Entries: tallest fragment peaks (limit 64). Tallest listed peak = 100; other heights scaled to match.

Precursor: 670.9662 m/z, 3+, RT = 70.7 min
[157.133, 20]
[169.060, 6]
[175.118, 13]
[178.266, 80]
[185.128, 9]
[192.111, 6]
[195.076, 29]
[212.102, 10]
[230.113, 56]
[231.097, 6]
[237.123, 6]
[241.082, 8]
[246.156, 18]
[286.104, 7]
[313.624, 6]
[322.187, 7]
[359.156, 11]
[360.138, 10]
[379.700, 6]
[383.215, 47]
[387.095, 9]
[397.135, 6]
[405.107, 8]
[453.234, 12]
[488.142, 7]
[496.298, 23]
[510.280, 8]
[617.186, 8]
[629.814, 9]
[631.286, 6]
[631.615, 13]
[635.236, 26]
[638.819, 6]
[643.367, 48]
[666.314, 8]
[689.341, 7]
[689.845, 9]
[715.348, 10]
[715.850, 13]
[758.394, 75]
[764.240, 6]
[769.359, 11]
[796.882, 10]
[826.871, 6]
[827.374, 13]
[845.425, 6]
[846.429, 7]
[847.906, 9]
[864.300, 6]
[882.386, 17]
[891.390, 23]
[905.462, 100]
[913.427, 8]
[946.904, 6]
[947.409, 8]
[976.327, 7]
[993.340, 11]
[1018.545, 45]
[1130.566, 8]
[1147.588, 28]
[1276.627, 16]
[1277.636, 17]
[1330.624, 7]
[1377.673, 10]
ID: TQEDC(+57.02)TEELFDFLHAR 0.99
Modifications: carbamidomethylation on C5; Formula: C86H127N23O31S; Precursor mass error: -1.1 ppm; Matched intensity: 68%; Backbone bonds with an ion: 14 of 15; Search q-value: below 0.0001; From protein: Fatty acid amide hydrolase (FAAH, A0A8I5NTJ5); Protein positions: 149-164
Interpreted peaks: y1 = 175.118, y2 = 246.156, y3 = 383.215, y3^2+ = 192.111, y4 = 496.298, y5 = 643.367, y5^2+ = 322.187, y6 = 758.394, y6^2+ = 379.700, y7 = 905.462, y7^2+ = 453.234, y8 = 1018.545, y9 = 1147.588, y10 = 1276.627, y10^2+ = 638.819, y11 = 1377.673, y11^2+ = 689.341, y12^2+ = 769.359, y13^2+ = 826.871, y14^2+ = 891.390, b2 = 230.113, b3 = 359.156, b7 = 864.300, b8 = 993.340, y9-NH3 = 1130.566, y10-H2O^2+ = 629.814, y14-H2O^2+ = 882.386, y15-NH3^2+ = 946.904, b2-H2O = 212.102, b5-NH3 = 617.186, b8-NH3 = 976.327, internal TE = 231.097, internal TEE = 360.138, internal EDC(+57.02)-H2O = 387.095, internal EDC(+57.02) = 405.107, y11^2+ M+1 = 689.845, y15-NH3^2+ M+1 = 947.409, y10 M+1 = 1277.636

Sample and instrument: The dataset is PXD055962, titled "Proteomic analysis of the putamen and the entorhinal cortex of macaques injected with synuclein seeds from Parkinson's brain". Sample details: organism: Papio (baboon). The digest was prepared with trypsin. Measured on Orbitrap Fusion Lumos (HCD).